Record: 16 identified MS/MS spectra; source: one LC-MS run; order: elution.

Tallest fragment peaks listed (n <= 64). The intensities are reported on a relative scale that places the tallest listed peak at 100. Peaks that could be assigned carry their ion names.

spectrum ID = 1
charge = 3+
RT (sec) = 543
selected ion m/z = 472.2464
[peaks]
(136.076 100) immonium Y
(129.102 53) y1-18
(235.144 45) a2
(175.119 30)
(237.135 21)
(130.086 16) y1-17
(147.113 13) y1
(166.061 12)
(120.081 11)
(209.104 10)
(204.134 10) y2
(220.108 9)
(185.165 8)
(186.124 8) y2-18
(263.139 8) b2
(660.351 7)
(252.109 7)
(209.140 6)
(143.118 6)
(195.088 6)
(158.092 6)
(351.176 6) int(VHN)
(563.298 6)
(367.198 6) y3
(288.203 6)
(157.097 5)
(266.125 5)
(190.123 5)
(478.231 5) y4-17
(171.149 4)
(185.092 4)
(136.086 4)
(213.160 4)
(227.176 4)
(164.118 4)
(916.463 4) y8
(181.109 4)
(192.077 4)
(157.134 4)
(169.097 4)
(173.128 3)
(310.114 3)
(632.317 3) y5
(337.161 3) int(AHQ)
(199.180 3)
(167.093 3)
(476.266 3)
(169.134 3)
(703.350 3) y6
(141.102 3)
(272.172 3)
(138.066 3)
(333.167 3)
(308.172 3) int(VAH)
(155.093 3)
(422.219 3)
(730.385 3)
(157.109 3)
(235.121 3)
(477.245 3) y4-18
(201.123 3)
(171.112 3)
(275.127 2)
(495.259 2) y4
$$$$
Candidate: YVVHNVAHQYGK
Chance of being right: 0.99
Monoisotopic mass: 1413.7153 Da
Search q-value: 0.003

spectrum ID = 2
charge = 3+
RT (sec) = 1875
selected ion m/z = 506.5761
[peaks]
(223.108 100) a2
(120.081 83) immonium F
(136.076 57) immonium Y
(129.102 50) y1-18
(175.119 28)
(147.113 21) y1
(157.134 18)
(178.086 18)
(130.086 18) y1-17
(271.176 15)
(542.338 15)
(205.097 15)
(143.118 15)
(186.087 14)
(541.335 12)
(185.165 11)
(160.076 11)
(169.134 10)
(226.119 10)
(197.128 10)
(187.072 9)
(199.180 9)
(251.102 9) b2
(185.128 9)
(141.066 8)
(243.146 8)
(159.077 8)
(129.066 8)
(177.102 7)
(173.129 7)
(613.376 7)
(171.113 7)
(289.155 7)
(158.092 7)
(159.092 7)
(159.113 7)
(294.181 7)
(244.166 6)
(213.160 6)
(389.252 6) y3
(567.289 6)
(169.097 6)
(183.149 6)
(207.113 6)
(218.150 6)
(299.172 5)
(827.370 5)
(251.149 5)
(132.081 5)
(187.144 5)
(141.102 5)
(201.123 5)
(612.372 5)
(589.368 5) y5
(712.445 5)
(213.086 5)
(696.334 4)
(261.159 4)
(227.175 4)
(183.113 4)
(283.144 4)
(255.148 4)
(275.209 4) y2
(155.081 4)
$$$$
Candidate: SYFGETDETVNKK
Chance of being right: 0.90
Monoisotopic mass: 1516.7046 Da
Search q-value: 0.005

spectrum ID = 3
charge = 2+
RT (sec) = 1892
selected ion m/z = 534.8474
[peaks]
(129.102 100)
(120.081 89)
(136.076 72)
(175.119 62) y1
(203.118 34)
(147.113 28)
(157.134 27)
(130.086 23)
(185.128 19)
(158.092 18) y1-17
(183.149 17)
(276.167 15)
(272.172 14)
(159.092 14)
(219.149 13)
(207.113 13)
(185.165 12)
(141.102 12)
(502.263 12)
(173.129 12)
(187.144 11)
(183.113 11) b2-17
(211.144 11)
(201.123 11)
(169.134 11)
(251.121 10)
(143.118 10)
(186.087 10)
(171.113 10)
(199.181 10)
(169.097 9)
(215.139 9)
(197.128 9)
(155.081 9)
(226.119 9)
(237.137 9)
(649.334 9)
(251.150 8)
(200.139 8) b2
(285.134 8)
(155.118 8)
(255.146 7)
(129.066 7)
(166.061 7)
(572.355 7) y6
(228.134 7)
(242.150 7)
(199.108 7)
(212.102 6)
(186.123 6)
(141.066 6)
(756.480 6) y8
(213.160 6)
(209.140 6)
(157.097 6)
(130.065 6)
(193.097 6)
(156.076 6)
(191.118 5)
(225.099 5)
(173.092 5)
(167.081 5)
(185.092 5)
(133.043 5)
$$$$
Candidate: KAIALVLAGGR
Chance of being right: 0.90
Monoisotopic mass: 1067.6815 Da
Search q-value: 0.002

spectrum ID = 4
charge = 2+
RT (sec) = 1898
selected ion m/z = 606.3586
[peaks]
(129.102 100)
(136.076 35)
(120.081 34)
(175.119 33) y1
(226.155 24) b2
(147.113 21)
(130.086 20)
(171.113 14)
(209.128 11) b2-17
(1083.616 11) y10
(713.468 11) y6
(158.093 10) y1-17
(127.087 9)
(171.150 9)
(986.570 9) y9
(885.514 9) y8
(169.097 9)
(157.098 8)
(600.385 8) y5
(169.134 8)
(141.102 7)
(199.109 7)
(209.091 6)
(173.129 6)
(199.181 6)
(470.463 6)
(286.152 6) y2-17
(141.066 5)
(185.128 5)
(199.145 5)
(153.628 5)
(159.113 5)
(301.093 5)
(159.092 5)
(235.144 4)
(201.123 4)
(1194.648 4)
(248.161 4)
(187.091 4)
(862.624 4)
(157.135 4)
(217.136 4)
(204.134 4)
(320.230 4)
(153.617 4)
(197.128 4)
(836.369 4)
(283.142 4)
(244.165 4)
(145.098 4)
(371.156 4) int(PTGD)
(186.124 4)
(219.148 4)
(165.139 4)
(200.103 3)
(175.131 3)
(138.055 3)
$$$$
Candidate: KPTGDILAIQR
Chance of being right: 0.99
Monoisotopic mass: 1210.7034 Da
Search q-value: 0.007

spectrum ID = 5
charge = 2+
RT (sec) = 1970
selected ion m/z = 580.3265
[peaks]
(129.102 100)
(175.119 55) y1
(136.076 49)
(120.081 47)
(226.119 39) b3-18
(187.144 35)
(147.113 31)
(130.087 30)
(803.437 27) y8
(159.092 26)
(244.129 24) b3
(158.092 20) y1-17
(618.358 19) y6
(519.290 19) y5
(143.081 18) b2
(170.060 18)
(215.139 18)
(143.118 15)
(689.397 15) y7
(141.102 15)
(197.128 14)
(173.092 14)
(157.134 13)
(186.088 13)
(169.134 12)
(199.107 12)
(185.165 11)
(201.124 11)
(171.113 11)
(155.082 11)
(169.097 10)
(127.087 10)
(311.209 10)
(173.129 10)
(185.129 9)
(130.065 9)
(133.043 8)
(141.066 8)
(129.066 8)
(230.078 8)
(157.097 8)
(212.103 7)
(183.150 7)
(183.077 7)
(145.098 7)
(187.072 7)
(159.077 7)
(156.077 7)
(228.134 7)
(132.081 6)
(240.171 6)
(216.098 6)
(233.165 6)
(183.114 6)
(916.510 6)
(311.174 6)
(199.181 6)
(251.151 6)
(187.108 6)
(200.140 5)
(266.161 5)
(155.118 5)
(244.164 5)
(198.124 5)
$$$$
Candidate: AATLNAVTAATR
Chance of being right: 0.99
Monoisotopic mass: 1158.6357 Da
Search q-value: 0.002

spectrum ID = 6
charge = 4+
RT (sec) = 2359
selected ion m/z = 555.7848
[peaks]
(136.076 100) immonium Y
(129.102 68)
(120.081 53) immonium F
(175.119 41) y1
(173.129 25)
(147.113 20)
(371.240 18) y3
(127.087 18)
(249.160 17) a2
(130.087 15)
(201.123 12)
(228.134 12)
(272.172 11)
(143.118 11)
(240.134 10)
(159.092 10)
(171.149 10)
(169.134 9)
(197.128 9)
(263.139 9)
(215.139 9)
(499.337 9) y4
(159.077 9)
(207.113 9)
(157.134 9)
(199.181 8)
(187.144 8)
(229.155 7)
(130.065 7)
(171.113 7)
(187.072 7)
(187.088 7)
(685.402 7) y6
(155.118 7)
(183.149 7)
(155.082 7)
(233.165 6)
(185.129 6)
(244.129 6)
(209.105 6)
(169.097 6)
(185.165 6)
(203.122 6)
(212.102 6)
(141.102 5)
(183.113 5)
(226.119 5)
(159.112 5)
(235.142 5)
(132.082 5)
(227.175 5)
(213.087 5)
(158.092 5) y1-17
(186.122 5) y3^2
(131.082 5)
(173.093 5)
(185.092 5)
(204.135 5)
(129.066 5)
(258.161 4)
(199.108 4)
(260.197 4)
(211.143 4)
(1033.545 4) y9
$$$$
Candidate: IYQRPFGGHMSNFGEKPVR
Chance of being right: 0.90
Monoisotopic mass: 2219.1058 Da
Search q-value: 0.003

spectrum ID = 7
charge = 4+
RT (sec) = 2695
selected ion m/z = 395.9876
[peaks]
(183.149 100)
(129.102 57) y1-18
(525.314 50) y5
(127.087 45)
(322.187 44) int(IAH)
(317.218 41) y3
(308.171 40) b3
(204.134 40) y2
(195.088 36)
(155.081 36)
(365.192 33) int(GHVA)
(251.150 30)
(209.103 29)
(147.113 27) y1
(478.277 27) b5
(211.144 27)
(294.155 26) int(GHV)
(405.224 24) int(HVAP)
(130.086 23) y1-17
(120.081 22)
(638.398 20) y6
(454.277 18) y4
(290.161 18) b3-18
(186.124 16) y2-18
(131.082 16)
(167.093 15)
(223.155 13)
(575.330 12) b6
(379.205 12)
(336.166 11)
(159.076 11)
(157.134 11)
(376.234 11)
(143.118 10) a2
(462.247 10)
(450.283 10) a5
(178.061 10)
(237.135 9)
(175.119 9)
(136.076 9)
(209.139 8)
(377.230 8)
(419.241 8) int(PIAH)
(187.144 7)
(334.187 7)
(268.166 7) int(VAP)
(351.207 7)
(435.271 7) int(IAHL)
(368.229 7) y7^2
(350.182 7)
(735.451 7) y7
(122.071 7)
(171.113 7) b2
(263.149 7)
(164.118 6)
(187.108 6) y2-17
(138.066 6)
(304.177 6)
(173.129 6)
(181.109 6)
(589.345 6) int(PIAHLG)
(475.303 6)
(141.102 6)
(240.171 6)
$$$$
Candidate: IGHVAPLTGPIAHLGK
Chance of being right: 0.99
Monoisotopic mass: 1579.9198 Da
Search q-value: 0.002

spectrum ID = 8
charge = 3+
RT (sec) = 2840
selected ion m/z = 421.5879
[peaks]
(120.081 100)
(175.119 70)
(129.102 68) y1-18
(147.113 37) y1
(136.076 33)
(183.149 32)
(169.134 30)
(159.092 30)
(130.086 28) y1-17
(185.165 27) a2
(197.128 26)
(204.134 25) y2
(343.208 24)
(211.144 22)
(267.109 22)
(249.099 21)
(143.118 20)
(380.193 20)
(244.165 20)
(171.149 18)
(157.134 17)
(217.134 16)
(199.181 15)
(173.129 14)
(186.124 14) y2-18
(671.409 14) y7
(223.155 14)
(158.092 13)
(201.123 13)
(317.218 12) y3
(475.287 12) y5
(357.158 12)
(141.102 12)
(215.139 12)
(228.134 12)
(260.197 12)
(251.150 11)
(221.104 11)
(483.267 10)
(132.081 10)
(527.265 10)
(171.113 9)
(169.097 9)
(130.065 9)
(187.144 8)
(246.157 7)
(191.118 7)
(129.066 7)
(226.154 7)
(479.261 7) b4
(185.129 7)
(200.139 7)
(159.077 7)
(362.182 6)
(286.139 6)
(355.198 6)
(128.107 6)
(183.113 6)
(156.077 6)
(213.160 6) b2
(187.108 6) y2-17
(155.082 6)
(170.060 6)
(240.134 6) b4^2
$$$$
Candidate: VLEHIPVSALGK
Chance of being right: 0.95
Monoisotopic mass: 1261.7394 Da

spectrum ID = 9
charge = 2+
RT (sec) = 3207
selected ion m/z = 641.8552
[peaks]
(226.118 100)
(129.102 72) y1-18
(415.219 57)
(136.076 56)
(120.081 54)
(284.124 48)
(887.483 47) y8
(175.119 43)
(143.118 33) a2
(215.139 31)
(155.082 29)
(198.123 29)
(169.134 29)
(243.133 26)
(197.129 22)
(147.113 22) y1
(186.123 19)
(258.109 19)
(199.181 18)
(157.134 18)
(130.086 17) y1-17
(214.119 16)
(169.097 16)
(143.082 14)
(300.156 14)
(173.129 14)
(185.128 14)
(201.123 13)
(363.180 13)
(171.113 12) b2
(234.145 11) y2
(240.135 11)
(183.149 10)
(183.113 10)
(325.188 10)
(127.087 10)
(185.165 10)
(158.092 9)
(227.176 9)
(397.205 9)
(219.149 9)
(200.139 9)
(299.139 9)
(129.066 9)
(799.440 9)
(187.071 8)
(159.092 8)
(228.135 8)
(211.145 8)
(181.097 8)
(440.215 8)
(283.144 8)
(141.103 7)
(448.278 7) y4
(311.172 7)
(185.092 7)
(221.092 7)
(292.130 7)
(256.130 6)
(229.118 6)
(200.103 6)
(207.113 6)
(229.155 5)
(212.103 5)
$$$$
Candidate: GLPQPVQDTLSK
Chance of being right: 0.90
Monoisotopic mass: 1281.6929 Da
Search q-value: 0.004

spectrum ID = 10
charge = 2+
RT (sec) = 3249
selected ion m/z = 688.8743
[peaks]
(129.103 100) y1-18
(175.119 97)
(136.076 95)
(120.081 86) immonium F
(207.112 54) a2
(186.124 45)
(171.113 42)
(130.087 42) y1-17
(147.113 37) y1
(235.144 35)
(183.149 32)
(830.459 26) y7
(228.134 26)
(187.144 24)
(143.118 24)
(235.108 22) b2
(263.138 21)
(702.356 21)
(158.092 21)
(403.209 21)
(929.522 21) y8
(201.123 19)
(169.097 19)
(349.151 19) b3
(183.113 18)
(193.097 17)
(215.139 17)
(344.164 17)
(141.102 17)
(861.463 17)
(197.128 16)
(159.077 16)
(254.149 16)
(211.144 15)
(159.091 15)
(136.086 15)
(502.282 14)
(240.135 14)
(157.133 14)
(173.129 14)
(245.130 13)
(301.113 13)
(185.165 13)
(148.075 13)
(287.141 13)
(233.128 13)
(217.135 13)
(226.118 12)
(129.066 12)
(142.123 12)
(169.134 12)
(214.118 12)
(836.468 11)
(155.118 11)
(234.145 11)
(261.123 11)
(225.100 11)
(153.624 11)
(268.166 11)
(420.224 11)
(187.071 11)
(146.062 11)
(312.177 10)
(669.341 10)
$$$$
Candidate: SFNVVALDRPMK
Chance of being right: 0.90
Monoisotopic mass: 1375.7282 Da
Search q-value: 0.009

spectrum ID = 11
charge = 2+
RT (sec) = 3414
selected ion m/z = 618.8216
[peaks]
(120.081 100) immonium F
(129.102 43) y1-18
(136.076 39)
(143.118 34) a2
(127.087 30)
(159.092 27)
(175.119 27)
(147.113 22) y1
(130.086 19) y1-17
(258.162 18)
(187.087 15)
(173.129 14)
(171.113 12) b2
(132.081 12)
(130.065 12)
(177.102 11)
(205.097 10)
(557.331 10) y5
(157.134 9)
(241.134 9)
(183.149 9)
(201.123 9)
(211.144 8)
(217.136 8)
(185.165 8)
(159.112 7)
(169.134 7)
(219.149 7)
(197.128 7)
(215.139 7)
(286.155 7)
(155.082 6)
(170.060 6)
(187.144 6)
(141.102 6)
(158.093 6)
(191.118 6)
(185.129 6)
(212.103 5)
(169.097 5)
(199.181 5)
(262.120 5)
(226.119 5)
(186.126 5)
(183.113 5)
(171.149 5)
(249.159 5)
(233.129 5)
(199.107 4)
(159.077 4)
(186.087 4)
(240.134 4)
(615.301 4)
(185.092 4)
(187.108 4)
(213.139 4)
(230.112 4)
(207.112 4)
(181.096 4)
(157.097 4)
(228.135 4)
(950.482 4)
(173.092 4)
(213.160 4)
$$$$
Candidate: AVFGSSMPLAEK
Chance of being right: 0.85
Monoisotopic mass: 1235.6220 Da
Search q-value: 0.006

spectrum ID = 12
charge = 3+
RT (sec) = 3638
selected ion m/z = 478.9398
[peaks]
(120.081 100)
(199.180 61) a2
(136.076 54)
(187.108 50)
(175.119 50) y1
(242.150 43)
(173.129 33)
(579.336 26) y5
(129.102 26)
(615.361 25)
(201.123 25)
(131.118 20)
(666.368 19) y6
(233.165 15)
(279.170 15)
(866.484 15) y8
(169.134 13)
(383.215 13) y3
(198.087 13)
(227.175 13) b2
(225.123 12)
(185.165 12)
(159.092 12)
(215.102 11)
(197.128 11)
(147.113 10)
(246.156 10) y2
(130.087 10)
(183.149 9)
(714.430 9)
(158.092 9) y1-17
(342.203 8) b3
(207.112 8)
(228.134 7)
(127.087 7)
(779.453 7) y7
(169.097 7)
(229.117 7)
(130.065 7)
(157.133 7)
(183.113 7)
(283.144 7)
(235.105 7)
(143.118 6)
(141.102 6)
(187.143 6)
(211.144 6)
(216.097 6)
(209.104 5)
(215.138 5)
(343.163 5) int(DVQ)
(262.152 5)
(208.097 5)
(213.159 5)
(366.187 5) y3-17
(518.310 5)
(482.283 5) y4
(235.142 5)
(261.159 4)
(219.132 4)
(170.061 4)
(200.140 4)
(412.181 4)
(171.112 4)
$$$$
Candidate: IIDVQSLSPVHAR
Chance of being right: 0.99
Monoisotopic mass: 1433.7991 Da
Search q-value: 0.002

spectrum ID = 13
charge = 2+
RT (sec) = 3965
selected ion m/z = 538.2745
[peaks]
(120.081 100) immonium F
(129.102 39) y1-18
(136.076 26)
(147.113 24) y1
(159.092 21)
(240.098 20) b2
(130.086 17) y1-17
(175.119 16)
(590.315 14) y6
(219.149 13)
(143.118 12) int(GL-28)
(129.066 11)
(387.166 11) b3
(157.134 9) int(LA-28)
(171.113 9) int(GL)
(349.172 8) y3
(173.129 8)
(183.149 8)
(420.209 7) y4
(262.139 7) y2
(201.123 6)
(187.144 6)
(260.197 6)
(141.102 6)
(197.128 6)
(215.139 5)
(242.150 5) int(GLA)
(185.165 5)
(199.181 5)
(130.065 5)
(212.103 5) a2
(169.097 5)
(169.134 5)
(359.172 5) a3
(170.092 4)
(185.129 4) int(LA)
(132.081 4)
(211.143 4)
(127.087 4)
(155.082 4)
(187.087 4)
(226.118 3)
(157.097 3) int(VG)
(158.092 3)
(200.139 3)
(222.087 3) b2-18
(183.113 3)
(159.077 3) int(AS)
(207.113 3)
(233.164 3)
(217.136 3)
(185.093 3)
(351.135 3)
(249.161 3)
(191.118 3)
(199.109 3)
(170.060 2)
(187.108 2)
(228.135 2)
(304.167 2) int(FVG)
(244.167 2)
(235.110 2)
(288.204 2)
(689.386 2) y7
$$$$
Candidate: [Gln->pyro-Glu]-QQFVGLASDK
Chance of being right: 0.99
Monoisotopic mass: 1074.5346 Da
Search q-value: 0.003

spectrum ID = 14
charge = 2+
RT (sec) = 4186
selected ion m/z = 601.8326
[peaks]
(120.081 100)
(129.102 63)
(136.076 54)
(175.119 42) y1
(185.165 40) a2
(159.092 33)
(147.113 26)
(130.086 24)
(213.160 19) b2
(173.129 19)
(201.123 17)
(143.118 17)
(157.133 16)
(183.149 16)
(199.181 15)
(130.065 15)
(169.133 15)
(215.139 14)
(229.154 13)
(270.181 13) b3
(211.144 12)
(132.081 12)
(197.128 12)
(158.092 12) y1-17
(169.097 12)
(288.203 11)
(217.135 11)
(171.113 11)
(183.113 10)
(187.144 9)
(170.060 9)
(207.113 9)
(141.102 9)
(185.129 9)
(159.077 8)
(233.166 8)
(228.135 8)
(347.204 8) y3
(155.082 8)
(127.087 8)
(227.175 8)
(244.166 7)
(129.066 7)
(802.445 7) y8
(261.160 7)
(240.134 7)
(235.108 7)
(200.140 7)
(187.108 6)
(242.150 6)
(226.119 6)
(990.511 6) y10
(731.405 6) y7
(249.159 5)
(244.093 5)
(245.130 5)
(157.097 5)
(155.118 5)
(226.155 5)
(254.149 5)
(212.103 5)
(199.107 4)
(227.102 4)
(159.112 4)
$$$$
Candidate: VLGMAGVLDTAR
Chance of being right: 0.99
Monoisotopic mass: 1201.6489 Da
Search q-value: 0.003

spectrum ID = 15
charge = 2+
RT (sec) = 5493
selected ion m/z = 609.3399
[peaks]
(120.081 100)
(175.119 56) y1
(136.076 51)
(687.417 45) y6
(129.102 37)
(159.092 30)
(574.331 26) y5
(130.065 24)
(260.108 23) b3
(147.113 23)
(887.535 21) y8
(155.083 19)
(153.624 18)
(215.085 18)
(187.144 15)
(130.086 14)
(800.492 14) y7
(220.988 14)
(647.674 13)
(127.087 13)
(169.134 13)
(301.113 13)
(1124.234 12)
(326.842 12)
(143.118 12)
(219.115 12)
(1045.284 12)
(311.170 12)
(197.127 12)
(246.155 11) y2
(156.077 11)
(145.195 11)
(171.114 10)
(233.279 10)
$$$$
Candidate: AGMASILSQLAR
Chance of being right: 0.99
Monoisotopic mass: 1216.6598 Da
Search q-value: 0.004

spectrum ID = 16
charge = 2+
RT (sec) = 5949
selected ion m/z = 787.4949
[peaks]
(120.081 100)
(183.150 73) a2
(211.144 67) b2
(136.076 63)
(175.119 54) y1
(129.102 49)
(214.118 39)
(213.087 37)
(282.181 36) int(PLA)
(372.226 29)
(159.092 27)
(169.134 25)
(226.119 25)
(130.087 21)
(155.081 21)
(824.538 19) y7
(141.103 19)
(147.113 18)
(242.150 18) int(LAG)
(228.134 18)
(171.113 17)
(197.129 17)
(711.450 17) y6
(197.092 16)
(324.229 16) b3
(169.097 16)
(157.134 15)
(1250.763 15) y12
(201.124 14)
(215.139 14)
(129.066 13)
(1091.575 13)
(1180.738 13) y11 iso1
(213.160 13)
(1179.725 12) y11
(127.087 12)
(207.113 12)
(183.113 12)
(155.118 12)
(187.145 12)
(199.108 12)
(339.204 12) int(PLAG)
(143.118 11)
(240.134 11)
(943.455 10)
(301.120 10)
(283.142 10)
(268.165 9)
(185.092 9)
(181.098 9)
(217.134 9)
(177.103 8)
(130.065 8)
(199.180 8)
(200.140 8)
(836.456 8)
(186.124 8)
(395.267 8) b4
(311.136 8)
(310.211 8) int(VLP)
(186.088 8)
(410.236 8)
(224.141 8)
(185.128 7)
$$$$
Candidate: LPLAGAQVLPIIVNR
Chance of being right: 0.90
Monoisotopic mass: 1572.9715 Da
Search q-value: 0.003

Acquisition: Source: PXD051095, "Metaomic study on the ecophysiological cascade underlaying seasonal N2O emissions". Long-term metaproteomics, resolved with metagenomes, was combined with ex situ kinetic tests to study the ecophysiology of a nitrous oxide (N2O)-emitting wastewater treatment plant community across seasons. The aim was to find the environmental and operational triggers of nitrification imbalance that lead to N2O emissions. Runs are activated sludge biomass samples collected over time. Recorded for this sample: organism: wastewater treatment plant microbial community; extract: total protein, tryptic peptides. The proteins underwent trypsin digestion. MS2 spectra: HCD, acquired on Q Exactive Plus.